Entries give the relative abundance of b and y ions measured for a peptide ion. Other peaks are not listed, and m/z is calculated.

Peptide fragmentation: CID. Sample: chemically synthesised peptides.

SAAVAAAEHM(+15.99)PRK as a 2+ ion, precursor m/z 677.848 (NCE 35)
[
pico 230.114 intens. 149 b3+
pico 303.214 intens. 10 y2+
pico 329.182 intens. 107 b4+
pico 400.219 intens. 561 b5+
pico 400.267 intens. 561 y3+
pico 407.205 intens. 4 y6++
pico 442.724 intens. 30 y7++
pico 471.256 intens. 136 b6+
pico 478.219 intens. 135 b10++
pico 478.243 intens. 135 y8++
pico 513.761 intens. 271 y9++
pico 542.293 intens. 100 b7+
pico 547.302 intens. 354 y4+
pico 563.295 intens. 268 y10++
pico 598.814 intens. 214 y11++
pico 604.796 intens. 245 b12++
pico 634.332 intens. 56 y12++
pico 671.336 intens. 28 b8+
pico 684.361 intens. 273 y5+
pico 808.395 intens. 377 b9+
pico 813.404 intens. 437 y6+
pico 884.441 intens. 650 y7+
pico 955.430 intens. 999 b10+
pico 955.478 intens. 999 y8+
pico 1026.515 intens. 668 y9+
pico 1052.483 intens. 6 b11+
pico 1125.583 intens. 37 y10+
pico 1196.620 intens. 20 y11+
pico 1208.584 intens. 8 b12+
]

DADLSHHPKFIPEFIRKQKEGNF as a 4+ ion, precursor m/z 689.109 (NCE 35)
[
pico 259.449 intens. 2 b7+++
pico 280.129 intens. 4 y2+
pico 284.152 intens. 19 y7+++
pico 291.800 intens. 1 b8+++
pico 302.098 intens. 146 b3+
pico 320.140 intens. 5 b6++
pico 334.498 intens. 1 b9+++
pico 336.186 intens. 1 y8+++
pico 337.151 intens. 3 y3+
pico 361.677 intens. 2 y6++
pico 388.670 intens. 8 b7++
pico 415.182 intens. 20 b4+
pico 421.216 intens. 6 b11+++
pico 422.903 intens. 1 y10+++
pico 425.725 intens. 2 y7++
pico 437.196 intens. 2 b8++
pico 453.567 intens. 9 b12+++
pico 465.917 intens. 15 y11+++
pico 466.193 intens. 15 y4+
pico 496.581 intens. 3 b13+++
pico 498.268 intens. 69 y12+++
pico 501.244 intens. 76 b9++
pico 502.214 intens. 28 b5+
pico 535.963 intens. 8 y13+++
pico 560.317 intens. 31 y9++
pico 574.778 intens. 34 b10++
pico 583.298 intens. 5 b15+++
pico 594.288 intens. 30 y5+
pico 631.320 intens. 186 b11++
pico 633.851 intens. 164 y10++
pico 639.273 intens. 74 b6+
pico 698.373 intens. 14 y11++
pico 705.721 intens. 189 y17+++
pico 720.716 intens. 15 b18+++
pico 722.347 intens. 9 y6+
pico 744.367 intens. 138 b13++
pico 746.899 intens. 722 y12++
pico 751.408 intens. 188 y18+++
pico 763.415 intens. 103 b19+++
pico 776.332 intens. 245 b7+
pico 803.441 intens. 156 y13++
pico 817.902 intens. 15 b14++
pico 825.436 intens. 37 b21+++
pico 856.455 intens. 999 y21+++
pico 863.450 intens. 21 b22+++
pico 873.385 intens. 9 b8+
pico 874.444 intens. 9 b15++
pico 876.975 intens. 496 y14++
pico 880.134 intens. 26 y22+++
pico 941.023 intens. 72 y15++
pico 952.494 intens. 1 b16++
pico 989.549 intens. 448 y16++
pico 1001.480 intens. 6 b9+
pico 1006.543 intens. 5 y8+
pico 1016.542 intens. 3 b17++
pico 1058.078 intens. 81 y17++
pico 1080.571 intens. 2 b18++
pico 1119.627 intens. 3 y9+
pico 1144.619 intens. 4 b19++
pico 1148.548 intens. 1 b10+
pico 1226.666 intens. 1 y20++
pico 1237.651 intens. 1 b21++
pico 1261.632 intens. 13 b11+
pico 1266.695 intens. 4 y10+
pico 1294.672 intens. 1 b22++
pico 1358.685 intens. 1 b12+
pico 1395.738 intens. 1 y11+
pico 1487.728 intens. 1 b13+
pico 1492.791 intens. 14 y12+
pico 1605.875 intens. 1 y13+
]

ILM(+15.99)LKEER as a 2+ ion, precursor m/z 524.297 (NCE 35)
[
pico 175.119 intens. 121 y1+
pico 227.175 intens. 122 b2+
pico 281.153 intens. 9 y4++
pico 304.162 intens. 947 y2+
pico 308.199 intens. 2 b5++
pico 337.695 intens. 10 y5++
pico 374.211 intens. 276 b3+
pico 411.213 intens. 999 y6++
pico 433.204 intens. 315 y3+
pico 437.241 intens. 5 b7++
pico 467.755 intens. 676 y7++
pico 487.295 intens. 103 b4+
pico 561.299 intens. 289 y4+
pico 615.390 intens. 67 b5+
pico 674.383 intens. 498 y5+
pico 744.432 intens. 661 b6+
pico 821.419 intens. 446 y6+
pico 873.475 intens. 125 b7+
pico 934.503 intens. 16 y7+
]

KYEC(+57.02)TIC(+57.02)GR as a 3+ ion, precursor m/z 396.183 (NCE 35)
[
pico 175.119 intens. 380 y1+
pico 196.589 intens. 199 y3++
pico 211.108 intens. 10 b3++
pico 232.140 intens. 181 y2+
pico 253.131 intens. 175 y4++
pico 291.123 intens. 41 b4++
pico 292.166 intens. 46 b2+
pico 303.655 intens. 82 y5++
pico 341.647 intens. 520 b5++
pico 392.171 intens. 999 y3+
pico 398.189 intens. 8 b6++
pico 421.208 intens. 109 b3+
pico 448.192 intens. 159 y7++
pico 478.204 intens. 298 b7++
pico 505.255 intens. 373 y4+
pico 529.723 intens. 126 y8++
pico 581.239 intens. 82 b4+
pico 606.303 intens. 43 y5+
pico 682.286 intens. 907 b5+
pico 766.333 intens. 1 y6+
pico 795.371 intens. 90 b6+
]

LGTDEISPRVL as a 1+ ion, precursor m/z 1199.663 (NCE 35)
[
pico 387.187 intens. 6 b4+
pico 387.271 intens. 6 y3+
pico 484.324 intens. 92 y4+
pico 516.230 intens. 5 b5+
pico 571.356 intens. 49 y5+
pico 629.314 intens. 6 b6+
pico 684.440 intens. 277 y6+
pico 716.346 intens. 12 b7+
pico 813.399 intens. 999 b8+
pico 813.483 intens. 999 y7+
pico 928.510 intens. 37 y8+
pico 969.500 intens. 184 b9+
pico 1029.557 intens. 48 y9+
pico 1068.568 intens. 98 b10+
pico 1086.579 intens. 311 y10+
]

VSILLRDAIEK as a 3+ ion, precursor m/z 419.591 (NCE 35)
[
pico 147.113 intens. 23 y1+
pico 187.108 intens. 150 b2+
pico 195.123 intens. 2 y3++
pico 276.155 intens. 10 y2+
pico 288.155 intens. 16 y5++
pico 300.192 intens. 27 b3+
pico 341.734 intens. 45 b6++
pico 366.206 intens. 23 y6++
pico 389.239 intens. 30 y3+
pico 399.248 intens. 29 b7++
pico 413.276 intens. 347 b4+
pico 434.766 intens. 14 b8++
pico 460.277 intens. 16 y4+
pico 479.290 intens. 254 y8++
pico 491.308 intens. 15 b9++
pico 526.360 intens. 7 b5+
pico 535.832 intens. 999 y9++
pico 555.830 intens. 26 b10++
pico 575.304 intens. 26 y5+
pico 579.348 intens. 833 y10++
pico 682.461 intens. 5 b6+
pico 731.405 intens. 1 y6+
pico 797.488 intens. 1 b7+
pico 844.489 intens. 3 y7+
pico 868.525 intens. 4 b8+
]

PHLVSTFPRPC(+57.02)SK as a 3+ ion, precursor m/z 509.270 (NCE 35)
[
pico 147.113 intens. 6 y1+
pico 224.139 intens. 1 b4++
pico 234.145 intens. 9 y2+
pico 235.119 intens. 265 b2+
pico 246.118 intens. 4 y4++
pico 318.179 intens. 4 b6++
pico 324.168 intens. 4 y5++
pico 348.203 intens. 30 b3+
pico 372.695 intens. 11 y6++
pico 394.175 intens. 15 y3+
pico 440.240 intens. 8 b8++
pico 446.229 intens. 34 y7++
pico 447.271 intens. 31 b4+
pico 491.228 intens. 173 y4+
pico 496.753 intens. 161 y8++
pico 518.290 intens. 8 b9++
pico 534.303 intens. 9 b5+
pico 540.269 intens. 109 y9++
pico 589.803 intens. 329 y10++
pico 635.351 intens. 25 b6+
pico 646.345 intens. 999 y11++
pico 646.832 intens. 999 b11++
pico 647.329 intens. 151 y5+
pico 690.348 intens. 32 b12++
pico 714.874 intens. 112 y12++
pico 744.382 intens. 58 y6+
pico 782.420 intens. 13 b7+
pico 879.472 intens. 3 b8+
pico 891.451 intens. 9 y7+
pico 992.498 intens. 5 y8+
pico 1035.573 intens. 1 b9+
pico 1079.530 intens. 15 y9+
pico 1178.599 intens. 2 y10+
pico 1292.657 intens. 1 b11+
]

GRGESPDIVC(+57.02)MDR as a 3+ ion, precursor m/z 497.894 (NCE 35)
[
pico 175.119 intens. 271 y1+
pico 200.601 intens. 6 b4++
pico 211.097 intens. 30 y3++
pico 214.130 intens. 13 b2+
pico 244.117 intens. 24 b5++
pico 271.151 intens. 26 b3+
pico 290.146 intens. 70 y2+
pico 291.112 intens. 218 y4++
pico 340.646 intens. 193 y5++
pico 350.156 intens. 50 b7++
pico 400.194 intens. 28 b4+
pico 406.698 intens. 509 b8++
pico 421.186 intens. 201 y3+
pico 454.702 intens. 97 y7++
pico 456.233 intens. 999 b9++
pico 487.226 intens. 70 b5+
pico 536.248 intens. 237 b10++
pico 546.744 intens. 14 y9++
pico 581.217 intens. 749 y4+
pico 584.279 intens. 37 b6+
pico 601.768 intens. 74 b11++
pico 611.266 intens. 22 y10++
pico 639.776 intens. 18 y11++
pico 659.282 intens. 154 b12++
pico 680.285 intens. 300 y5+
pico 699.306 intens. 141 b7+
pico 717.827 intens. 109 y12++
pico 793.370 intens. 40 y6+
pico 812.390 intens. 218 b8+
pico 908.396 intens. 17 y7+
pico 911.458 intens. 93 b9+
]

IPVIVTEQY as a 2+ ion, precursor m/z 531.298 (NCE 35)
[
pico 182.081 intens. 307 y1+
pico 211.144 intens. 13 b2+
pico 310.140 intens. 192 y2+
pico 310.213 intens. 192 b3+
pico 423.297 intens. 97 b4+
pico 439.182 intens. 33 y3+
pico 522.365 intens. 999 b5+
pico 540.230 intens. 247 y4+
pico 623.413 intens. 73 b6+
pico 639.298 intens. 63 y5+
pico 752.383 intens. 226 y6+
pico 752.455 intens. 226 b7+
pico 851.451 intens. 11 y7+
pico 880.514 intens. 728 b8+
pico 948.504 intens. 3 y8+
]

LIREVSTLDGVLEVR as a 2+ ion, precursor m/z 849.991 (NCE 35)
[
pico 274.187 intens. 97 y2+
pico 383.277 intens. 35 b3+
pico 394.219 intens. 9 y7++
pico 400.237 intens. 9 b7++
pico 403.230 intens. 14 y3+
pico 456.779 intens. 6 b8++
pico 501.285 intens. 2 y9++
pico 512.319 intens. 28 b4+
pico 514.293 intens. 14 b9++
pico 516.314 intens. 27 y4+
pico 544.801 intens. 11 y10++
pico 592.338 intens. 10 b11++
pico 611.388 intens. 16 b5+
pico 615.382 intens. 16 y5+
pico 672.404 intens. 973 y6+
pico 698.420 intens. 13 b6+
pico 713.401 intens. 9 b13++
pico 787.431 intens. 75 y7+
pico 793.449 intens. 22 y14++
pico 799.467 intens. 28 b7+
pico 900.515 intens. 49 y8+
pico 912.551 intens. 35 b8+
pico 1001.563 intens. 40 y9+
pico 1027.578 intens. 999 b9+
pico 1084.600 intens. 39 b10+
pico 1088.595 intens. 119 y10+
pico 1183.668 intens. 61 b11+
pico 1187.663 intens. 81 y11+
pico 1296.752 intens. 44 b12+
pico 1316.706 intens. 127 y12+
pico 1425.795 intens. 251 b13+
pico 1472.807 intens. 4 y13+
pico 1524.863 intens. 59 b14+
]

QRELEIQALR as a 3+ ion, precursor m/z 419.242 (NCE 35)
[
pico 144.605 intens. 1 y2++
pico 175.119 intens. 69 y1+
pico 180.124 intens. 5 y3++
pico 207.608 intens. 4 b3++
pico 285.167 intens. 16 b2+
pico 288.203 intens. 172 y2+
pico 300.695 intens. 353 y5++
pico 359.240 intens. 732 y3+
pico 365.216 intens. 17 y6++
pico 414.210 intens. 2 b3+
pico 421.758 intens. 1 y7++
pico 486.280 intens. 25 y8++
pico 487.299 intens. 999 y4+
pico 527.294 intens. 63 b4+
pico 541.304 intens. 16 b9++
pico 564.330 intens. 15 y9++
pico 600.383 intens. 226 y5+
pico 656.336 intens. 534 b5+
pico 729.425 intens. 22 y6+
pico 769.420 intens. 104 b6+
pico 842.509 intens. 1 y7+
pico 897.479 intens. 2 b7+
pico 968.516 intens. 2 b8+
pico 971.552 intens. 1 y8+
]

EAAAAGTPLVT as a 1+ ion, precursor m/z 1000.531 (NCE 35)
[
pico 343.161 intens. 5 b4+
pico 414.198 intens. 7 b5+
pico 429.271 intens. 316 y4+
pico 471.220 intens. 25 b6+
pico 530.318 intens. 51 y5+
pico 572.267 intens. 387 b7+
pico 587.340 intens. 50 y6+
pico 658.377 intens. 104 y7+
pico 669.320 intens. 8 b8+
pico 729.414 intens. 99 y8+
pico 782.404 intens. 142 b9+
pico 800.451 intens. 68 y9+
pico 871.488 intens. 3 y10+
pico 881.473 intens. 999 b10+
]

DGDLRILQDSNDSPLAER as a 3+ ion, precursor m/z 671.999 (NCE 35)
[
pico 288.083 intens. 59 b3+
pico 293.171 intens. 160 y5++
pico 304.162 intens. 130 y2+
pico 336.687 intens. 43 y6++
pico 375.199 intens. 184 y3+
pico 392.222 intens. 49 b7++
pico 394.201 intens. 11 y7++
pico 401.167 intens. 48 b4+
pico 451.222 intens. 48 y8++
pico 456.251 intens. 244 b8++
pico 488.283 intens. 123 y4+
pico 494.738 intens. 63 y9++
pico 513.764 intens. 194 b9++
pico 552.252 intens. 122 y10++
pico 557.268 intens. 671 b5+
pico 557.280 intens. 671 b10++
pico 585.336 intens. 999 y5+
pico 614.302 intens. 478 b11++
pico 616.281 intens. 379 y11++
pico 671.815 intens. 1 b12++
pico 672.367 intens. 2 y6+
pico 672.823 intens. 2 y12++
pico 715.331 intens. 488 b13++
pico 729.365 intens. 62 y13++
pico 763.858 intens. 36 b14++
pico 783.436 intens. 674 b7+
pico 787.394 intens. 539 y7+
pico 807.416 intens. 75 y14++
pico 820.400 intens. 115 b15++
pico 855.918 intens. 228 b16++
pico 863.958 intens. 42 y15++
pico 901.437 intens. 296 y8+
pico 911.495 intens. 482 b8+
pico 920.440 intens. 135 b17++
pico 921.471 intens. 61 y16++
pico 949.982 intens. 5 y17++
pico 988.469 intens. 74 y9+
pico 1026.521 intens. 146 b9+
pico 1103.496 intens. 145 y10+
pico 1113.553 intens. 84 b10+
pico 1227.596 intens. 22 b11+
pico 1231.555 intens. 17 y11+
pico 1342.623 intens. 25 b12+
pico 1344.639 intens. 3 y12+
pico 1429.655 intens. 55 b13+
]

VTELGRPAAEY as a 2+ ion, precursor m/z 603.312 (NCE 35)
[
pico 182.081 intens. 64 y1+
pico 201.123 intens. 88 b2+
pico 311.124 intens. 59 y2+
pico 328.690 intens. 1 b6++
pico 330.166 intens. 98 b3+
pico 353.680 intens. 3 y6++
pico 377.216 intens. 1 b7++
pico 382.161 intens. 52 y3+
pico 382.190 intens. 52 y7++
pico 412.735 intens. 15 b8++
pico 443.250 intens. 183 b4+
pico 448.253 intens. 33 b9++
pico 453.198 intens. 8 y4+
pico 500.271 intens. 28 b5+
pico 503.254 intens. 134 y9++
pico 512.775 intens. 999 b10++
pico 550.251 intens. 549 y5+
pico 553.777 intens. 124 y10++
pico 656.373 intens. 566 b6+
pico 706.352 intens. 73 y6+
pico 753.425 intens. 4 b7+
pico 763.373 intens. 616 y7+
pico 824.462 intens. 165 b8+
pico 876.457 intens. 241 y8+
pico 895.500 intens. 320 b9+
pico 1005.500 intens. 260 y9+
pico 1024.542 intens. 227 b10+
pico 1106.548 intens. 17 y10+
]